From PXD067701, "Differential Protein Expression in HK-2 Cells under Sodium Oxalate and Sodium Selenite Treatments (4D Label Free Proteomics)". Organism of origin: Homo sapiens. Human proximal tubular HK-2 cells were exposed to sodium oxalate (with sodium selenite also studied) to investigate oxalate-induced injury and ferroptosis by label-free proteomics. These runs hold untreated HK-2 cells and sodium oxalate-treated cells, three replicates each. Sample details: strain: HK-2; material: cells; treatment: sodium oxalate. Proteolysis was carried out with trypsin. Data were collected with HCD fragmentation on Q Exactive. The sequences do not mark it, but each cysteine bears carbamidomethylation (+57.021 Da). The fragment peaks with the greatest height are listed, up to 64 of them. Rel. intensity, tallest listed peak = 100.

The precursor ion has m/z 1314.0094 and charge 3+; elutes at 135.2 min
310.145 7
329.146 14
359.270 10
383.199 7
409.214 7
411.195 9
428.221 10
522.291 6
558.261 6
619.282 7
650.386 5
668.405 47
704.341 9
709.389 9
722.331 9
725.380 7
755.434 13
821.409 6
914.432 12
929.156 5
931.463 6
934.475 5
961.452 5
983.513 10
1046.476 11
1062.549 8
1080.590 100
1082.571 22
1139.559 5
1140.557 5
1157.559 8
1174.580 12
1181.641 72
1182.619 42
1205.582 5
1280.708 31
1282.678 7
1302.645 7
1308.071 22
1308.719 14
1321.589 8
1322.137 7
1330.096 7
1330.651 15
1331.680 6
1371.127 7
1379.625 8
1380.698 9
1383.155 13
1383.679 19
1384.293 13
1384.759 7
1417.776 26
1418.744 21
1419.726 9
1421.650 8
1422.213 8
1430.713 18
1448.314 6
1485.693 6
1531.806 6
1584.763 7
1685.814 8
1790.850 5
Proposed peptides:
#1 QEAVFENLDKPGETQVISYEMLHVTPPMSPPDVLK selected as M+1 [75%]
#2 QEAVFENLDKPGETQ[Deamidated]VISYEMLHVTPPMSPPDVLK [10%]
#3 anything else [15%]
Either deamidation, or the instrument picked a heavier isotope.
Species: Homo sapiens
Measured neutral mass: 3939.006 Da (M+1 peak)
Peaks accounted for for the first candidate: {"y3": 359.27, "y6": 668.41, "y7": 755.43, "y9": 983.51, "y10": 1080.59, "y11": 1181.64, "y12": 1280.71, "y13": 1417.78, "y13++": 709.39, "b3": 329.15, "b4": 428.22, "b6": 704.34, "b8": 931.46, "b9": 1046.48, "b10": 1174.58, "b20++": 1139.56, "b32++": 1790.85, "y6-H2O": 650.39, "y10-H2O": 1062.55, "y21-NH3++": 1182.62, "b4-NH3": 411.20, "b5-NH3": 558.26, "b8-NH3": 914.43, "b10-NH3": 1157.56, "PPD internal": 310.15, "PPDV internal": 409.21}